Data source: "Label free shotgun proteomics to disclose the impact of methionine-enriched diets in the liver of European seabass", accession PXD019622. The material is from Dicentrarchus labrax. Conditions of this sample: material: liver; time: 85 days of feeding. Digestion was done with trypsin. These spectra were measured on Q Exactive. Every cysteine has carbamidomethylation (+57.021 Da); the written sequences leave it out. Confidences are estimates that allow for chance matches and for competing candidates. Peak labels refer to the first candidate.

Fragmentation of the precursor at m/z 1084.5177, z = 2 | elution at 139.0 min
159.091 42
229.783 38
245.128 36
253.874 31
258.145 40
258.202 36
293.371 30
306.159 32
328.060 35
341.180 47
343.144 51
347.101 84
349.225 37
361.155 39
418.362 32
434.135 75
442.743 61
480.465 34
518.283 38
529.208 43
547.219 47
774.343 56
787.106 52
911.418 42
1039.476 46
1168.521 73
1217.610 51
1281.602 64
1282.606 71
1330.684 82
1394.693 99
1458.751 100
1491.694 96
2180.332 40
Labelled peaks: y4 at 518.28, y8 at 1039.48, y9 at 1168.52, y10 at 1281.60, y11 at 1394.69, b3 at 361.16, b5 at 547.22, b7 at 774.34, y2-H2O at 258.15, y10-CH4SO at 1217.61, y11-CH4SO at 1330.68, y12-CH4SO at 1458.75, b3-H2O at 343.14, b5-H2O at 529.21, int. CAD at 347.10, int. SCAD at 434.14, y10 isotope at 1282.61
Call: LSCADVQLLECTLM(+15.99)LEEK, probability 0.90
Modified residues: oxidation on M14 | Molecular formula: C90H154N22O33S3 | Precursor mass error: -0.1 ppm | Share of listed intensity explained: 60% | Protein: Glutathione S-transferase (gsta.1, A0A8C4DC55) | Species: Dicentrarchus labrax | Precursor neutral mass: 2167.021 Da | Order taken from the database: L1-C3, A4-D5, V6-Q7, C11-M14, L15-K18